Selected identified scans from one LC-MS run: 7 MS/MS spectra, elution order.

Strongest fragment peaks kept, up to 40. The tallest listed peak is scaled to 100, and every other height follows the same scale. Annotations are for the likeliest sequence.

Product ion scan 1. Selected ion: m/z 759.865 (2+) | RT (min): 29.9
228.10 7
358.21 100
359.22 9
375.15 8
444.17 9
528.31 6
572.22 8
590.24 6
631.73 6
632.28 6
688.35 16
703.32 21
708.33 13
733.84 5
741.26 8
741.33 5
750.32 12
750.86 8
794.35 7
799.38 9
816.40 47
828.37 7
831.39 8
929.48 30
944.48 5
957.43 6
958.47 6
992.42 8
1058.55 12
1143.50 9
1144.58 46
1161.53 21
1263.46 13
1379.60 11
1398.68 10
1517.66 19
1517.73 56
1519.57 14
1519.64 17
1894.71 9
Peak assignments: 358.21 [y3 +PNK] | 528.31 [y5 +GI] | 688.35 [y6 +C(+57.02)] | 816.40 [y7 +Q] | 929.48 [y8 +L] | 1144.58 [y10 +SQ] | 375.15 [b4] | 590.24 [b6 +SQ] | 703.32 [b7 +L] | 831.39 [b8 +Q] | 1161.53 [b11 +C(+57.02)GI] | 799.38 [y7-NH3] | 228.10 [b3-H2O] | 444.17 [b5-H2O] | 572.22 [b6-H2O] | 1143.50 [b11-H2O] | 750.86 [parent-H2O++]
Candidate sequences:
#1 SSAESQLQC(+57.02)GIPNK [0.90]
Chemical formula: C61H103N19O24S

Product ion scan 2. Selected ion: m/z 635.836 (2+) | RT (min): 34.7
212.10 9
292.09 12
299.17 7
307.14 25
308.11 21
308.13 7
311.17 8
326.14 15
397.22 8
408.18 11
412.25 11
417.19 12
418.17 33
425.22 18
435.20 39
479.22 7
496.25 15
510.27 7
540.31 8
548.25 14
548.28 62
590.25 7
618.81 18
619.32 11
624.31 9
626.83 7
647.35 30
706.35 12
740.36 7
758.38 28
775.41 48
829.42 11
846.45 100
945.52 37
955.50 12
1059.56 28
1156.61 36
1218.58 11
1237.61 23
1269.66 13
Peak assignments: 307.14 [y2 +C(+57.02)K] | 435.20 [y3 +Q] | 548.28 [y4 +I] | 647.35 [y5 +V] | 775.41 [y6 +Q] | 846.45 [y7 +A] | 945.52 [y8 +V] | 1059.56 [y9 +N] | 1156.61 [y10 +P] | 212.10 [b2 +NP] | 326.14 [b3 +N] | 425.22 [b4 +V] | 496.25 [b5 +A] | 624.31 [b6 +Q] | 417.19 [y3-H2O] | 418.17 [y3-NH3] | 758.38 [y6-NH3] | 829.42 [y7-NH3] | 308.13 [b3-H2O] | 408.18 [b4-NH3] | 479.22 [b5-NH3] | 706.35 [b7-NH3] | 397.22 [a4] | 626.83 [parent-H2O++] | 299.17 [internal-VAQ] | 311.17 [internal-PNV] | 412.25 [internal-AQVI] | 510.27 [internal-PNVAQ]
Candidate sequences:
#1 NPNVAQVIQC(+57.02)K [0.99]
Chemical formula: C53H91N17O17S

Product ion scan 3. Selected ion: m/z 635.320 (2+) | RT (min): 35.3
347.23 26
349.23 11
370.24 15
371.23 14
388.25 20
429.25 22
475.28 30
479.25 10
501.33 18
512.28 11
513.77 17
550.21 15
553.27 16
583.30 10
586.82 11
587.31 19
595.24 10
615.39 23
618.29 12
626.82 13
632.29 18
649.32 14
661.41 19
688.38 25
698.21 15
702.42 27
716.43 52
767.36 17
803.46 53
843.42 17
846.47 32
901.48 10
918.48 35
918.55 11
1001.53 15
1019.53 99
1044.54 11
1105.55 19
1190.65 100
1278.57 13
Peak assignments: 388.25 [y3 +QLK] | 501.33 [y4 +L] | 615.39 [y5 +N] | 702.42 [y6 +S] | 803.46 [y7 +T] | 918.48 [y8 +D] | 1019.53 [y9 +T] | 370.24 [y3-H2O] | 371.23 [y3-NH3] | 1001.53 [y9-H2O] | 583.30 [y10-NH3++] | 550.21 [b5-H2O]
Candidate sequences:
#1 SYTDTSNLQLK [0.99]
Chemical formula: C54H88N14O21

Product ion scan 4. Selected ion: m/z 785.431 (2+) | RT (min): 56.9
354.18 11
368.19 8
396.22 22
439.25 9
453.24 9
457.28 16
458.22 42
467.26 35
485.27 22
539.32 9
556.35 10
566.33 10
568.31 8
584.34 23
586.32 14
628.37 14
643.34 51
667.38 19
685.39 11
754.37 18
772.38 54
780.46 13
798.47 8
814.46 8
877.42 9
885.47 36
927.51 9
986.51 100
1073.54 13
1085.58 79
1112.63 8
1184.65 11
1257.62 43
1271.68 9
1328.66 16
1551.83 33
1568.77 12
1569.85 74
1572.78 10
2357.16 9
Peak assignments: 458.22 [y4] | 586.32 [y5 +K] | 643.34 [y6 +G] | 772.38 [y7 +E] | 885.47 [y8 +L] | 986.51 [y9 +T] | 1085.58 [y10 +V] | 1184.65 [y11 +V] | 1271.68 [y12 +S] | 485.27 [b6] | 584.34 [b7 +V] | 685.39 [b8 +T] | 798.47 [b9 +L] | 927.51 [b10 +E] | 1112.63 [b12 +GK] | 568.31 [y5-H2O] | 754.37 [y7-H2O] | 368.19 [b5-H2O] | 467.26 [b6-H2O] | 566.33 [b7-H2O] | 667.38 [b8-H2O] | 780.46 [b9-H2O] | 457.28 [a6] | 556.35 [a7] | 1569.85 [parent]
Candidate sequences:
#1 LGGASVVTLEGKPLND [0.99]
Chemical formula: C68H116N18O24

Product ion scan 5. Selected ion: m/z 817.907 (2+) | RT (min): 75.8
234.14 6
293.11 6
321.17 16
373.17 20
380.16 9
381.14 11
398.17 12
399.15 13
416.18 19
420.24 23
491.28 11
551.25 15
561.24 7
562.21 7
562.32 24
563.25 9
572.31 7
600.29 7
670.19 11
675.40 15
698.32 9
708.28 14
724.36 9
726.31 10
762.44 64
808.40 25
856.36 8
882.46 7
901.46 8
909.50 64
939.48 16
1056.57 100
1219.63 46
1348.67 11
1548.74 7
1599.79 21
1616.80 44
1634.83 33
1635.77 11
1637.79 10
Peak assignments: 234.14 [y2 +SK] | 321.17 [y3 +S] | 420.24 [y4 +V] | 491.28 [y5 +A] | 562.32 [y6 +A] | 675.40 [y7 +L] | 762.44 [y8 +S] | 909.50 [y9 +F] | 1056.57 [y10 +F] | 1219.63 [y11 +Y] | 1348.67 [y12 +E] | 416.18 [b4] | 726.31 [b6 +YF] | 398.17 [b4-H2O] | 399.15 [b4-NH3] | 561.24 [b5-H2O] | 562.21 [b5-NH3] | 856.36 [b7-NH3] | 698.32 [a6] | 293.11 [internal-EY]
Candidate sequences:
#1 ANTEYFFSLAAVSSK [0.99]
Chemical formula: C75H111N17O24

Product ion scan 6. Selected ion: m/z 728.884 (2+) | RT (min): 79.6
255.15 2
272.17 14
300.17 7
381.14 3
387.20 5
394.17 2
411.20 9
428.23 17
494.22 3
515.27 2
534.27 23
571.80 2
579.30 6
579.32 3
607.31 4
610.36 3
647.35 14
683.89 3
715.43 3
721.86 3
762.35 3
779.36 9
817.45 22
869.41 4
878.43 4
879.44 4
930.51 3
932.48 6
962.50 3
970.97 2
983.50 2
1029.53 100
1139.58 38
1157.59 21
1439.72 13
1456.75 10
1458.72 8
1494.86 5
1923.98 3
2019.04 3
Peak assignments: 387.20 [y3 +PDR] | 534.27 [y4 +F] | 647.35 [y5 +I] | 817.45 [y7 +GL] | 932.48 [y8 +D] | 1029.53 [y9 +P] | 515.27 [y9++] | 1157.59 [y10 +Q] | 579.30 [y10++] | 300.17 [b2 +WL] | 428.23 [b3 +Q] | 1139.58 [y10-H2O] | 411.20 [b3-NH3] | 272.17 [a2] | 1456.75 [parent]
Candidate sequences:
#1 WLQPDGLIFPDR [0.95]
#2 WLQPDGLIFDPR [0.05]
Chemical formula: C69H101N17O18

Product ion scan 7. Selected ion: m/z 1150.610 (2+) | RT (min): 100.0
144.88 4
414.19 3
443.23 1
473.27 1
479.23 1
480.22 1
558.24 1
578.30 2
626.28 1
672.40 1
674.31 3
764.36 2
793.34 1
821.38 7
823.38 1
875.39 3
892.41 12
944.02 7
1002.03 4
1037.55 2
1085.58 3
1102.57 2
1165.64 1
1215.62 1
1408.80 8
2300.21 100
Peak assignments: 672.40 [y6] | 1085.58 [y10] | 1408.80 [y13 +PII] | 944.02 [y17++] | 414.19 [b4] | 674.31 [b6 +PY] | 821.38 [b7 +F] | 892.41 [b8 +A] | 1102.57 [b10 +PI] | 1215.62 [b11 +I] | 875.39 [b8-NH3] | 2300.21 [parent] | 479.23 [internal-PYFA]
Candidate sequences:
#1 VQADPYFAPIIGQLDSILDPK [0.90]
Chemical formula: C107H166N24O32

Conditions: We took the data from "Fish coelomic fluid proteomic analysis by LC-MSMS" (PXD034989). The peptides come from proteins digested with trypsin. Spectra were acquired on timsTOF Pro.